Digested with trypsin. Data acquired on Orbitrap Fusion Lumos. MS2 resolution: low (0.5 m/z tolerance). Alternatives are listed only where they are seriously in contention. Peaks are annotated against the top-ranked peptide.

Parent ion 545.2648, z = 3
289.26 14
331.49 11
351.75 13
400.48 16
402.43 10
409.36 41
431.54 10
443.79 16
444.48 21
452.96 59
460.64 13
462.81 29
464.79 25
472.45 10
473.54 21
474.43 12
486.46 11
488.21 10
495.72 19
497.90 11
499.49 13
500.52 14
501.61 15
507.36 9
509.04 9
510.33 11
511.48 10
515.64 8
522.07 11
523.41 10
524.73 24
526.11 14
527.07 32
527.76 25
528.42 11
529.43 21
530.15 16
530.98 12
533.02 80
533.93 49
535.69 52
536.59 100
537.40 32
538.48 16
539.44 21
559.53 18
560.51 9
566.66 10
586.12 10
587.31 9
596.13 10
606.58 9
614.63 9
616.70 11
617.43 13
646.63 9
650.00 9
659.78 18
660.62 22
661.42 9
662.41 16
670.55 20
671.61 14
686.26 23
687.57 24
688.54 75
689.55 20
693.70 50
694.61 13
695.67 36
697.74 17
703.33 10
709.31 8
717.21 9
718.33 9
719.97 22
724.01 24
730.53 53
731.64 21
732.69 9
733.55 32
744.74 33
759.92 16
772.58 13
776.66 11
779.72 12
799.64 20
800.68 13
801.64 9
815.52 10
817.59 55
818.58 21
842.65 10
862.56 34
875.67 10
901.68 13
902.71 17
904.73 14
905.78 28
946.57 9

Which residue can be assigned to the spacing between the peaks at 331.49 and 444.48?
With a residue mass of 113.08, leucine or isoleucine (L/I) matches the gap of 112.99.

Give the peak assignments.
331.49 y(3) | 409.36 y(7)(2+) or b(7)(2+) | 444.48 y(4) | 452.96 y(8)(2+) | 559.53 y(5) | 560.51 y(5) iso1 | 596.13 b(10)(2+) | 617.43 b(5) | 688.54 y(6) | 689.55 y(6) iso1 | 695.67 y(12)(2+) | 730.53 b(6) | 731.64 b(6) iso1 | 744.74 b(13)(2+) | 817.59 y(7) or b(7) | 904.73 y(8) | 946.57 b(8)

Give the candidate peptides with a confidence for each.
DEKEDLSEEDLALK
Conf.: 99%

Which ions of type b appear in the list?
b5, b6, b8, b10 and b13.

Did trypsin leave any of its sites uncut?
Yes; the enzyme missed 1, after K3.

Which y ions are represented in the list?
y3, y4, y5, y6, y8 and y12.